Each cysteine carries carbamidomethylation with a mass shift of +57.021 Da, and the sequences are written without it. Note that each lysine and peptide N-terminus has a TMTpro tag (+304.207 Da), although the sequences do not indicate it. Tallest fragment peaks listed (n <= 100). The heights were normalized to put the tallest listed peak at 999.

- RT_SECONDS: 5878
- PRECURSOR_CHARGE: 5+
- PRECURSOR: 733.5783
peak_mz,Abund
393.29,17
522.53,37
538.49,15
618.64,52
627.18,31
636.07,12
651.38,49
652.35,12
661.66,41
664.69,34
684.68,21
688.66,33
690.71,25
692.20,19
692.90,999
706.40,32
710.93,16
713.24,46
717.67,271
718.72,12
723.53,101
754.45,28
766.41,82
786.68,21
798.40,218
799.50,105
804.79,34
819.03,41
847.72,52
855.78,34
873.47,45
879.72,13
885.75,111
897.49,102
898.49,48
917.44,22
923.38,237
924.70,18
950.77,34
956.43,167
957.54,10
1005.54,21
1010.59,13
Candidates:
1) LMHPQPEDPAKESVQDENLVFEEFAR - 99%
Formula: C150[13C]14H253N37[15N]4O51S; Bond coverage: 5 of 25
Annotated peaks:
m/z 651.38: y5+
m/z 652.35: y5+ iso1
m/z 723.53: b14+++
m/z 798.40: y6+
m/z 799.50: y6+ iso1
m/z 885.75: b18+++
m/z 897.49: y7+
m/z 898.49: y7+ iso1
m/z 923.38: b19+++
m/z 956.43: b20+++

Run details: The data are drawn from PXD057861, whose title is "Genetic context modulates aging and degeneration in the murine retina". organism=Mus musculus. Enzymatic digestion was performed using trypsin. Peptides were fragmented with CID and the spectra were recorded on Orbitrap Eclipse. Fragment masses are of low resolution, good to about 0.5 m/z.